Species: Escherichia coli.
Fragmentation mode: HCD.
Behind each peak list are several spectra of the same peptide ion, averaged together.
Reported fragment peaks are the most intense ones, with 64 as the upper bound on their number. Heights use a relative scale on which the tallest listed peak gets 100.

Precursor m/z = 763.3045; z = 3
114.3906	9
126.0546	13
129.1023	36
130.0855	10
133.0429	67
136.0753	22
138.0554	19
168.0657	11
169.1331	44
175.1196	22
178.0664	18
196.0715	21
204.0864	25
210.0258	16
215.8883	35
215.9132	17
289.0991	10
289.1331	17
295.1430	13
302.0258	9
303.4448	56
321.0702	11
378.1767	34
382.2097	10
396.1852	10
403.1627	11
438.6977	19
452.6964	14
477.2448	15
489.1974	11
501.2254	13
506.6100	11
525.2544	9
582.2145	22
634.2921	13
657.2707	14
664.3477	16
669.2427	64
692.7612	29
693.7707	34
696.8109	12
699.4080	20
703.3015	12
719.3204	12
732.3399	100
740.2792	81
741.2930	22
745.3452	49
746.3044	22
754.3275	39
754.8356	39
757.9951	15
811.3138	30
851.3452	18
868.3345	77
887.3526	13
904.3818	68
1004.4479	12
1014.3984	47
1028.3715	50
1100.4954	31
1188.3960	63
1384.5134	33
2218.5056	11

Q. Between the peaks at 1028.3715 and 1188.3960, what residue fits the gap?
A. The difference is 160.0245, which corresponds to cysteine (C) with carbamidomethylation, residue mass 160.0306.

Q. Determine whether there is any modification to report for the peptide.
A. Yes, as follows: carbamidomethylation on C1, carbamidomethylation on C5, carbamidomethylation on C6, carbamidomethylation on C10, carbamidomethylation on C11, carbamidomethylation on C17 and carbamidomethylation on C18.

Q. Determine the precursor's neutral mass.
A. 2286.892 Da, which is the difference m/z − 1.00728 multiplied by 3.

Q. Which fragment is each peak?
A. a1 at 133.0429, y1 at 175.1196, int(C[Carbamidomethyl]GA) at 289.0991, b2 at 289.1331, int(C[Carbamidomethyl]C[Carbamidomethyl]) at 321.0702, b6++ at 403.1627, b7++ at 452.6964, b8++ at 501.2254, y4 at 582.2145, y5 at 669.2427, y12++ at 692.7612, y6 at 740.2792, y6 iso1 at 741.2930, y7 at 811.3138, y8 at 868.3345, b7-NH3 at 887.3526, b7 at 904.3818, y9 at 1028.3715, b9 at 1100.4954, y10 at 1188.3960, y12 at 1384.5134

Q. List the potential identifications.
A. C[Carbamidomethyl]KPVC[Carbamidomethyl]C[Carbamidomethyl]VPVC[Carbamidomethyl]C[Carbamidomethyl]GAASSC[Carbamidomethyl]C[Carbamidomethyl]R
Probability: 99%

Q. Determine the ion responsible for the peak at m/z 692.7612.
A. The ion observed at m/z 692.7612 is y12++. It represents the last 12 residues (PVCCGAASSCCR), charge 2+.

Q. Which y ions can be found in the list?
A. y1, y4, y5, y6, y7, y8, y9, y10 and y12.